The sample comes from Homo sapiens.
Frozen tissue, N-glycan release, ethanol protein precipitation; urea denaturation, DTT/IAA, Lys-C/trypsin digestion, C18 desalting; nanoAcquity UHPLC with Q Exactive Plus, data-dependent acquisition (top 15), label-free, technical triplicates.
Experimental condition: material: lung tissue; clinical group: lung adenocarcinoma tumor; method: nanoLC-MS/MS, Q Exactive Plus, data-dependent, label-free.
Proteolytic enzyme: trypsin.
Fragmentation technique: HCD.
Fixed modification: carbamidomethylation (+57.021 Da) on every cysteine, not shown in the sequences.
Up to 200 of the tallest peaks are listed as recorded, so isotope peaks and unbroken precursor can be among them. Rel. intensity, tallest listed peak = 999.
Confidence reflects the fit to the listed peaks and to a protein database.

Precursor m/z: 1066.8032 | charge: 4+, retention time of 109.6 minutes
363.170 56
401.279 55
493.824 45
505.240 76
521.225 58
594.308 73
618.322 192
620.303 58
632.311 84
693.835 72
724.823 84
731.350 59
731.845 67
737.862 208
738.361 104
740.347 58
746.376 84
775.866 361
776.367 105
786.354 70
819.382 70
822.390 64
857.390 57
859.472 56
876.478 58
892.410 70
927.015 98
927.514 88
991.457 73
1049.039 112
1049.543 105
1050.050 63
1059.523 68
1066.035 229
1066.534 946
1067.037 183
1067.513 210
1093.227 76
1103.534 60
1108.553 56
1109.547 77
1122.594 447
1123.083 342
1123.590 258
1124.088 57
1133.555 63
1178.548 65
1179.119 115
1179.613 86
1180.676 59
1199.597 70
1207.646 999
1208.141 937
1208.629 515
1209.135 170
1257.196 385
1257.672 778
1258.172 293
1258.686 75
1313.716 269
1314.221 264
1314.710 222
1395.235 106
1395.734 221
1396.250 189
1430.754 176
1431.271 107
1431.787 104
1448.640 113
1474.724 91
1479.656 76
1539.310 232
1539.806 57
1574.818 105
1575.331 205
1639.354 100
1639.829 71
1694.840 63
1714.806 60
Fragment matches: 1180.676 [y10] | 876.478 [y15(2+)] | 927.015 [y16(2+)] | 1049.039 [y18(2+)] | 1122.594 [y19(2+)] | 1179.119 [y20(2+)] | 1207.646 [y21(2+)] | 1257.196 [y22(2+)] | 1313.716 [y23(2+)] | 1395.235 [y24(2+)] | 1430.754 [y25(2+)] | 363.170 [b3] | 505.240 [b5] | 618.322 [b6] | 746.376 [b8] | 859.472 [b9] | 1474.724 [b15] | 927.514 [y16(2+) isotope] | 1049.543 [y18(2+) isotope] | 1050.050 [y18(2+) 2nd isotope] | 1179.613 [y20(2+) isotope] | 1208.141 [y21(2+) isotope] | 1314.221 [y23(2+) isotope] | 1395.734 [y24(2+) isotope]
Sequence: FQSAAIGALQEASEAYLVGLFEDTNLCAIHAKRVTIMPK selected as M+1 (0.90)
Calculated mass: 4262.1868 Da; Intensity explained: 39%; Backbone bonds with an ion: 16 of 38; Protein: Histone H3.3 (H3-3A, P84243); Residues: 85-123; Taxon: Homo sapiens; Order taken from the database: F1-S3, G7-A8, Q10-E14, E22-D23, N25-I29, H30-K39